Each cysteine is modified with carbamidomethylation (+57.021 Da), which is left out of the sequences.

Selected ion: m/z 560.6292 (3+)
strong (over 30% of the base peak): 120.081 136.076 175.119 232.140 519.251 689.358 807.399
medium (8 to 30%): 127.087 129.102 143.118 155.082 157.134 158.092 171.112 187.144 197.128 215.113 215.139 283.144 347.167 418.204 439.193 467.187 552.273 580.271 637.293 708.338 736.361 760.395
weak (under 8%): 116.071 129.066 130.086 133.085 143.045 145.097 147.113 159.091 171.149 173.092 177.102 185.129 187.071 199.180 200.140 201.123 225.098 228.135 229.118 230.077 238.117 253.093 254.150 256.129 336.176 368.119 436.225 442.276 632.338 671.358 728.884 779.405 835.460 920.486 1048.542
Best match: VDDHIGVAIAGLTADGR - near certain, 99%
Modified residues: none | Chemical formula: C71H118N22O25 | Calculated mass: 1678.8638 Da | Neutral mass: 1678.866 Da | Order not shown by the fragments: V1-H4
Identified fragments: int. AG (129.07), int. IG-CO (143.12), int. TA-CO (145.10), int. TA-H2O (155.08), int. AI-CO (157.13), y1-NH3 (158.09), int. IG (171.11), int. TA (173.09), y1 (175.12), int. AI (185.13), int. AD (187.07), int. LT-CO (187.14), int. LT-H2O (197.13), y2-NH3 (215.11), int. LT (215.14), int. DH-CO (225.10), int. GVA (228.14), y2 (232.14), int. DH (253.09), y7-H2O 2+ (336.18), y3 (347.17), int. DDH (368.12), y4 (418.20), a4 (439.19), b4 (467.19), y5 (519.25), a5 (552.27), b5 (580.27), y6 (632.34), b6 (637.29), y7 (689.36), b7 (736.36), y8 (760.40), a8 (779.41), b8 (807.40), b9 (920.49), b11 (1048.54)

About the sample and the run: Proteins were cut into peptides with trypsin. The peptide ions were fragmented by HCD.